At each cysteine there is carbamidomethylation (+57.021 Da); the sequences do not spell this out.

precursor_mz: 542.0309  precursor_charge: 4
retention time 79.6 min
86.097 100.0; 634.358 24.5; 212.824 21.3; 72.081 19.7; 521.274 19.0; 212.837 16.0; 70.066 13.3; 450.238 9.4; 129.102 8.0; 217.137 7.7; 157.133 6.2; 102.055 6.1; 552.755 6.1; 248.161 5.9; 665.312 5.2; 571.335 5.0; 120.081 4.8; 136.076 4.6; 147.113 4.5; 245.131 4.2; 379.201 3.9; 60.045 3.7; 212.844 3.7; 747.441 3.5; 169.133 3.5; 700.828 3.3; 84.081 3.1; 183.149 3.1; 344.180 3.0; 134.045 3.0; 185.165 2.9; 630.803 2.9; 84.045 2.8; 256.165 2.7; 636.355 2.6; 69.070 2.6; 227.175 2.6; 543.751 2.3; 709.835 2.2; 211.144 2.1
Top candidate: IVTHHAEDGSGVGSAIIAAMTK
Assignment confidence: high
PTMs: none | Elemental formula: C92H153N27O31S | Calculated mass: 2164.0947 Da | Precursor mass error: -0.1 ppm | Bond coverage: 9 of 21 | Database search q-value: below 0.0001
Annotation: y1 +K 147.113, y2 +T 248.161, y3 +M 379.201, y4 +A 450.238, y5 +A 521.274, y6 +I 634.358, y7 +I 747.441, b11²⁺ 552.755, b13²⁺ +VG 630.803, b15²⁺ +SA 709.835, y1-H2O 129.102, b11-H2O²⁺ 543.751, b14-H2O²⁺ 665.312, b15-H2O²⁺ 700.828, a2 185.165, internal-II 227.175, internal-IAA 256.165, S immonium 60.045, V immonium 72.081, E-H2O immonium 84.045, K-NH3 immonium 84.081, L/I immonium 86.097, E immonium 102.055

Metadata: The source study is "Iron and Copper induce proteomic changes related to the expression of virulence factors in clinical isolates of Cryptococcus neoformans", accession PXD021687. This sample is of Cryptococcus neoformans VNI origin. Sample details: strain: clinical isolate 2807 (VNI); material: cytoplasmic protein extract of yeast cells; medium: minimal medium. The peptides result from digestion with trypsin. Acquired on Q Exactive HF.